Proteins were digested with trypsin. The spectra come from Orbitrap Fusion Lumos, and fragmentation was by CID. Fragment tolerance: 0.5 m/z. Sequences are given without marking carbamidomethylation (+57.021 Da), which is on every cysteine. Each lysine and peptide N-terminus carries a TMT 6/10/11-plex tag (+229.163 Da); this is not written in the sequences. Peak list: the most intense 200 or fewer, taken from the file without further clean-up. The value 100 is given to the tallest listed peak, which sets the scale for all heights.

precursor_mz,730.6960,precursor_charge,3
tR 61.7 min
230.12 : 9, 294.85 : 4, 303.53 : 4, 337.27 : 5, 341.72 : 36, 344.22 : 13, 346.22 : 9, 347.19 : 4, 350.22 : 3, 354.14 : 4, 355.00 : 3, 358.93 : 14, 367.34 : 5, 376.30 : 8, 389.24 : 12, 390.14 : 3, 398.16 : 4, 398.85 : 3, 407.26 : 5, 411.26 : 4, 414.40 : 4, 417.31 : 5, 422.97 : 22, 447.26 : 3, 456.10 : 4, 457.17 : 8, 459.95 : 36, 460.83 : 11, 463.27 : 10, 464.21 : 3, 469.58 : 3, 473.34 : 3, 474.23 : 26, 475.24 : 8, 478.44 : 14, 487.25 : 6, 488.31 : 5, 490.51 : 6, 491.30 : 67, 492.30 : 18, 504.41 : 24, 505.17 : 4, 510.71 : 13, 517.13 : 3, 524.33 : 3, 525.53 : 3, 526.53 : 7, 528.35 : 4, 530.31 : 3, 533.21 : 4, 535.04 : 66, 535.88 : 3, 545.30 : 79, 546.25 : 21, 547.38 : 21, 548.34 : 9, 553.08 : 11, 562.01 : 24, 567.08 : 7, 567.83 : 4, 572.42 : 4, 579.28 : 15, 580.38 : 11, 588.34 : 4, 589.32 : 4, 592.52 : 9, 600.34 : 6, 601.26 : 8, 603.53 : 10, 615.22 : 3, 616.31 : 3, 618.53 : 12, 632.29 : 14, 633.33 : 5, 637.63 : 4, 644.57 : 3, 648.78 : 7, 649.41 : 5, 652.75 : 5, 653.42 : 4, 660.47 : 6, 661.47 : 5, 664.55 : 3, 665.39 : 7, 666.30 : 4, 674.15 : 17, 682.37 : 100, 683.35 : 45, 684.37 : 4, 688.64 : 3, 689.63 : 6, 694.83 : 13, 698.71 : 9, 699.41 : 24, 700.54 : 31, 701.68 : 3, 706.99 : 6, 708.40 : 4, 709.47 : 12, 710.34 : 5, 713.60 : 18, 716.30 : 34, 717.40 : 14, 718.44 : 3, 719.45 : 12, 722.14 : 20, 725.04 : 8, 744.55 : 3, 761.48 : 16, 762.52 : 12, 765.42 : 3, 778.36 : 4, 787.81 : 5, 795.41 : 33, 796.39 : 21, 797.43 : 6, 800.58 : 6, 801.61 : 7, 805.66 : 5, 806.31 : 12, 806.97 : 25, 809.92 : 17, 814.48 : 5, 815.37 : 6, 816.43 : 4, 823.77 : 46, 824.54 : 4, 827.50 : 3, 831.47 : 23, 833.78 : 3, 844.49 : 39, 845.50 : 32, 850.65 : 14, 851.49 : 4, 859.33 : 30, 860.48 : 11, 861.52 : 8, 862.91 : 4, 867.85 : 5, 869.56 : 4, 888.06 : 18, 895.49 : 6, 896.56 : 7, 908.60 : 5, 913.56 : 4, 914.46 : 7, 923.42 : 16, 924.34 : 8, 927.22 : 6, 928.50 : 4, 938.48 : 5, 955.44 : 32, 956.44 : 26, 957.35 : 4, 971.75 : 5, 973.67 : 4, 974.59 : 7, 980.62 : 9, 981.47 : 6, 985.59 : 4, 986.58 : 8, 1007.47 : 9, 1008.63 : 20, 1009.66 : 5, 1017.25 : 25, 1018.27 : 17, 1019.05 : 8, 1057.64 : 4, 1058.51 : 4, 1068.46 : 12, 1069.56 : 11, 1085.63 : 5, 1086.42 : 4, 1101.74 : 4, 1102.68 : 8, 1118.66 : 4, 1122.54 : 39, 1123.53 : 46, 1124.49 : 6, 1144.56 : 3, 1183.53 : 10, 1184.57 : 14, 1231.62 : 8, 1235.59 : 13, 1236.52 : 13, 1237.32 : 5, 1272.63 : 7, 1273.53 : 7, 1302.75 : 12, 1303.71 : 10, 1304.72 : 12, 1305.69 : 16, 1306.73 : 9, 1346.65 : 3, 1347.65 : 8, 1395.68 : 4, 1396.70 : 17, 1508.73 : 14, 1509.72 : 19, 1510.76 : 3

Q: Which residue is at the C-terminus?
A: Arginine, symbol R.

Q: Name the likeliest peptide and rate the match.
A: NFPQQYDLCIHAQNGR [almost certain]

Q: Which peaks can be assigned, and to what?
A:
341.72 y6²⁺
344.22 b1
346.22 y3
463.27 a2
474.23 y4
475.24 y4 M+1
478.44 y8²⁺
491.30 b2
492.30 b2 M+1
535.04 y9²⁺ or y13³⁺
545.30 y5
546.25 y5 M+1
588.34 b3
592.52 y10²⁺
618.53 b8²⁺
674.15 y11²⁺
682.37 y6
683.35 y6 M+1
699.41 b4-NH3
716.30 b4
717.40 b4 M+1
795.41 y7
796.39 y7 M+1
823.77 b11²⁺
844.49 b5
850.65 y14²⁺ or b12-NH3²⁺
859.33 b12²⁺
955.44 y8
1007.47 b6
1008.63 b15²⁺
1068.46 y9
1122.54 b7
1183.53 y10
1235.59 b8
1346.65 y11
1395.68 b9
1508.73 b10

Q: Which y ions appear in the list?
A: y3, y4, y5, y6, y7, y8, y9, y10 and y11.

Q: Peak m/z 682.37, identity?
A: m/z 682.37: y6, the last 6 residues (HAQNGR), charge 1+.